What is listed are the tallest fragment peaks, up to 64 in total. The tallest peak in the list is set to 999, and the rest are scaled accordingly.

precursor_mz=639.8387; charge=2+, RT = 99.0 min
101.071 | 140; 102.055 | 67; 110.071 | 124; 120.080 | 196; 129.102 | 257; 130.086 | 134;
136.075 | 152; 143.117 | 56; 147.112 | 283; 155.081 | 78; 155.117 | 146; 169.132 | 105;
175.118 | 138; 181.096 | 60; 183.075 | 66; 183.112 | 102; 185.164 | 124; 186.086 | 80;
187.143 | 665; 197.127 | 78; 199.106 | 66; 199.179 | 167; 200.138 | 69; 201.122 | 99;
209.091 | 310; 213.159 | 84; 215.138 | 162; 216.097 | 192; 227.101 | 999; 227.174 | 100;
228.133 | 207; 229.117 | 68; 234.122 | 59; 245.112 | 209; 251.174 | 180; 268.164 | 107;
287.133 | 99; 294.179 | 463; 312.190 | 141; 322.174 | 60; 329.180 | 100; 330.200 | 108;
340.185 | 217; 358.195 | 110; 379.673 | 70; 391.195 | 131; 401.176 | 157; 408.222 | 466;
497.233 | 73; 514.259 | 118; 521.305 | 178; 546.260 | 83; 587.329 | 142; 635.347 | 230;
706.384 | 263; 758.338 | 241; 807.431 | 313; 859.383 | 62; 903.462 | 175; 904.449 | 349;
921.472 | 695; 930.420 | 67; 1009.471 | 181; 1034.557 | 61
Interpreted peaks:
  147.112 y1
  294.179 y2
  408.222 y3
  521.305 y4
  635.347 y5
  706.384 y6
  807.431 y7
  921.472 y8
  1034.557 y9
  245.112 b2
  358.195 b3
  129.102 y1-18
  130.086 y1-17
  391.195 y3-17
  903.462 y8-18
  904.449 y8-17
  227.101 b2-18
  340.185 b3-18
  330.200 a3
  186.086 internal-AN
  187.143 internal-TI-28
  197.127 internal-TI-18
  200.138 internal-IN-28
  215.138 internal-TI
  216.097 internal-NT
  228.133 internal-IN
  287.133 internal-NTA
  329.180 internal-TIN
  401.176 internal-NTAN
  120.080 imm F
Best candidate: (ac)-TTINTANINFK, very strong
Modified residues: acetylation on the N-terminus; Elemental formula: C56H91N15O19; Precursor error: +1.0 ppm; Backbone bonds with an ion: 9 of 10; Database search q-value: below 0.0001; Protein: Catenin alpha-1 (ctnna1, A0A671TZE5); Protein's organism: Sparus aurata; Observed mass: 1277.663 Da
Probable co-eluting peptide: LIAEPVPGIVATPDEGNAR, 3+, precursor 640.35. Ions: y1 175.118, b2 227.174, y5 546.260, y7 758.338, y8 859.383, y9 930.420

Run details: The sample analysed here came from Sparus aurata. Sample details: material: skin mucus; treatment: repeated net-handling. Proteins were digested with trypsin. Mass spectrometer used: Q Exactive.